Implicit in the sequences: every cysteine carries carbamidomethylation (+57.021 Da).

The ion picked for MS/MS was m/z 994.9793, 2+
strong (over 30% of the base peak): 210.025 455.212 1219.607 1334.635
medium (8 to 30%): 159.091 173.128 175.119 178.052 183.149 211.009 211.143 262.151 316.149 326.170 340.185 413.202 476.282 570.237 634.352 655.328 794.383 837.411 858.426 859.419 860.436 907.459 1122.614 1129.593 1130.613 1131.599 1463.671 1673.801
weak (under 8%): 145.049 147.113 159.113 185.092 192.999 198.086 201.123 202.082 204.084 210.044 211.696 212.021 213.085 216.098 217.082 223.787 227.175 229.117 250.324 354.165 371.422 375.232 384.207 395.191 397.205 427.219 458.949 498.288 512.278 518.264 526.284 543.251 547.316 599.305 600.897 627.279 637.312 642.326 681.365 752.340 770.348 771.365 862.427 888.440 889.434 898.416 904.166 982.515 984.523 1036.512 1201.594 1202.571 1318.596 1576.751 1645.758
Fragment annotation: 175.119 [y1], 262.151 [y2], 375.232 [y3], 476.282 [y4], 547.316 [y5], 634.352 [y6], 794.383 [y7], 907.459 [y8], 518.264 [y9^2+], 1219.607 [y11], 1334.635 [y12], 1463.671 [y13], 1576.751 [y14], 1673.801 [y15], 837.411 [y15^2+], 201.123 [b2], 316.149 [b3], 413.202 [b4], 526.284 [b5], 655.328 [b6], 770.348 [b7], 1201.594 [y11-H2O], 1202.571 [y11-NH3], 395.191 [b4-H2O], 637.312 [b6-H2O], 752.340 [b7-H2O], 173.128 [a2], 498.288 [a5], 183.149 [int. PL-CO], 185.092 [int. PS], 198.086 [int. SQ-H2O], 211.143 [int. PL], 213.085 [int. DP], 216.098 [int. SQ], 229.117 [int. ID], 326.170 [int. IDP], 340.185 [int. PLE], 455.212 [int. DPLE]
Proposed peptide: SIDPLEDPSQLCSATLSR
Confidence: secure
Competing matches: nothing close
Chemical formula: C82H137N23O32S
Precursor error: -4.0 ppm
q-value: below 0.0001

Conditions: This one is from Arabidopsis thaliana. Protease: trypsin.